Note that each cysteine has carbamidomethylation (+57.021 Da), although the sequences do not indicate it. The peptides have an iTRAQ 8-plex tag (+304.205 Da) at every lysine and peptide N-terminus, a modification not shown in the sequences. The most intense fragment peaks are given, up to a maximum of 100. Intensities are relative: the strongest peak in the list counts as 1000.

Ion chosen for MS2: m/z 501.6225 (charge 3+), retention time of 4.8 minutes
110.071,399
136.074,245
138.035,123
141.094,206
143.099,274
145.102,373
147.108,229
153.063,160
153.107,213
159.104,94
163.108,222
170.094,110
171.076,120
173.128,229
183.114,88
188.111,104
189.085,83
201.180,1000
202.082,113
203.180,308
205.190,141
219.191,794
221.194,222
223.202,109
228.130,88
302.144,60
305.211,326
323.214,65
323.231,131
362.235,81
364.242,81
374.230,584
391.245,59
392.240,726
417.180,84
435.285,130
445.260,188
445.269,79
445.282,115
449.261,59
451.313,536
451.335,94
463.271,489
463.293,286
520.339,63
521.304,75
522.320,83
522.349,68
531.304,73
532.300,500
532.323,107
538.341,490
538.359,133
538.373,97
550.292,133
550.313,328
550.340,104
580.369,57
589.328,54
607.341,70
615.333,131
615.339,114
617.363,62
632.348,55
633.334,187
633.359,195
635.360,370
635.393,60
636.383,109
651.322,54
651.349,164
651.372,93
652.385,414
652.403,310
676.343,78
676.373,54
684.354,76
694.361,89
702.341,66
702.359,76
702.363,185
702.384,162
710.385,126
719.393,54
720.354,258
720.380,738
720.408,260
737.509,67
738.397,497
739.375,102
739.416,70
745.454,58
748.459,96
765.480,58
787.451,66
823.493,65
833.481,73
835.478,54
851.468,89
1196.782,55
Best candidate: SASTSLNSK
Estimated confidence: firm, 99%
Calculated mass: 1501.8561 Da; Mass error: -7.0 ppm; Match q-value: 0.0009; Observed mass: 1501.846 Da; Residues whose order the peaks leave open: A2-S3
Marked peaks: b5-18 at 720.380, b1 at 392.240, y4-18^2+ at 374.230, y1 at 451.313, b3-18 at 532.300, b5 at 738.397, y3 at 652.385, y3-17 at 635.360, b3 at 550.313, intact tag at 305.211, b4-18 at 633.359, y2 at 538.359, a2 at 435.285, y4-17 at 748.459, b4 at 651.372, b6 at 851.468, a3 at 522.320, b2-18 at 445.269, b6-18 at 833.481, y2-18 at 520.339, y4 at 765.480, y5-17 at 835.478

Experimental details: The sample originates from Arachis hypogaea. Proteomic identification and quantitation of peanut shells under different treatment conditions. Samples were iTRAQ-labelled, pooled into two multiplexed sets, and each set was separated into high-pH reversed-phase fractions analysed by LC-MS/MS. Recorded for this sample: run type: fraction series; material: shell; extract: high-pH reversed-phase peptide fraction; itraq channels: mixed treatment conditions. Digestion: trypsin. These spectra were measured on TripleTOF 5600.